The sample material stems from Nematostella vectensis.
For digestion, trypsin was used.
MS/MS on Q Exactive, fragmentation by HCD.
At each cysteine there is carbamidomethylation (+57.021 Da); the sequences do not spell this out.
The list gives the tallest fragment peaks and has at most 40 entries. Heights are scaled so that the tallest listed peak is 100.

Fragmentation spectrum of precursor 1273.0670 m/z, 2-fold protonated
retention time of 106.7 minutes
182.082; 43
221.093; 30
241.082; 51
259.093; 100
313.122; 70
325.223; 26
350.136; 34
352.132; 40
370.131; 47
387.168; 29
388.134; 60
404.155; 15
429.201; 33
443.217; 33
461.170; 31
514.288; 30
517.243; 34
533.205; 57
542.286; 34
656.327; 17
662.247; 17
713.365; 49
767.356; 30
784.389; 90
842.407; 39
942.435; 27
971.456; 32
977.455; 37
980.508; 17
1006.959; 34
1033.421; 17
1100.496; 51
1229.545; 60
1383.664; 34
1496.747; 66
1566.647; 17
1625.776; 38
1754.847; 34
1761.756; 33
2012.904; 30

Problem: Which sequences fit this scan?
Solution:
1. VVDDLNQPVKCDIEEEEYGMY (very strong, 99%)

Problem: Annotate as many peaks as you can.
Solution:
182.082	y1
221.093	internal YG
241.082	internal EE-H2O
259.093	internal EE
313.122	y2
325.223	internal PVK
350.136	internal EYG
352.132	y3-H2O
388.134	internal EEE
429.201	b4
443.217	internal VDDL
514.288	a5
517.243	internal KCDI
533.205	y4
542.286	b5
656.327	b6
662.247	y5
713.365	internal PVKCDI
767.356	b7-NH3
784.389	b7
942.435	b16 2+
980.508	b9
1006.959	b17 2+
1383.664	b12
1496.747	b13
1625.776	b14
1754.847	b15
1761.756	y14
2012.904	b17